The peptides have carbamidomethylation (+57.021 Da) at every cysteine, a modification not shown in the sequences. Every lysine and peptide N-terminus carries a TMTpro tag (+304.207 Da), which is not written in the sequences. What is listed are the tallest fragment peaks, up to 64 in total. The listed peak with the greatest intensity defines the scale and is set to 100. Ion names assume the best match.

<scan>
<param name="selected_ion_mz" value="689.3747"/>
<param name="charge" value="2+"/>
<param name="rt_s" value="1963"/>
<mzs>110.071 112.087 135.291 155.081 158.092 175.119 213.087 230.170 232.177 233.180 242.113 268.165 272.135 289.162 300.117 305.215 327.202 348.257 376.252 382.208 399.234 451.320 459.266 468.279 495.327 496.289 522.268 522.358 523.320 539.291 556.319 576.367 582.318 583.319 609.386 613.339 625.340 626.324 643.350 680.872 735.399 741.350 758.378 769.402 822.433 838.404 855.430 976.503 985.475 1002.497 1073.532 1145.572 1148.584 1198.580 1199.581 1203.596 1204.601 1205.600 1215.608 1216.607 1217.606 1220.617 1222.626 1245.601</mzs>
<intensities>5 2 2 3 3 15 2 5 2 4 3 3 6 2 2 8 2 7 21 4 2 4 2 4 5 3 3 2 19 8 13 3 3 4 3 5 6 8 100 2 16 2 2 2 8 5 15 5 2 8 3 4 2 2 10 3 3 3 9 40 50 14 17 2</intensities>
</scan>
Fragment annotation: 175.12 [y1]; 289.16 [y2]; 459.27 [y4]; 556.32 [y5]; 643.35 [y6]; 758.38 [y7]; 855.43 [y8]; 1002.50 [y9]; 376.25 [b1]; 523.32 [b2]; 735.40 [b4]; 822.43 [b5]; 976.50 [b7]; 158.09 [y1-NH3]; 272.14 [y2-NH3]; 539.29 [y5-NH3]; 625.34 [y6-H2O]; 626.32 [y6-NH3]; 741.35 [y7-NH3]; 838.40 [y8-NH3]; 985.48 [y9-NH3]; 348.26 [a1]; 495.33 [a2]; 155.08 [internal PG]; 213.09 [internal PD]; 242.11 [internal SPG]; 268.17 [internal PGL]; 300.12 [internal PDS]; 382.21 [internal PGLN]; 112.09 [imm. R-NH3]; 305.22 [whole tag]
Likeliest peptide: AFPDSPGLNR
P(correct): 0.99
Alternative assignments: none
Modifications: only the fixed ones
Molecular formula: C55[13C]7H97N15[15N]2O18
Calculated mass: 1376.7373 Da
Precursor error: -1.8 ppm
Bonds covered: 9 of 9
Species: Homo sapiens
Stretches of unproven order: none

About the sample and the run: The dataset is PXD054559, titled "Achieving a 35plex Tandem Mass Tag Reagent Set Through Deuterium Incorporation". Sampled organism(s): Homo sapiens. The sample: material: cells. Peptides were generated by digestion with trypsin. The fragments were produced by HCD.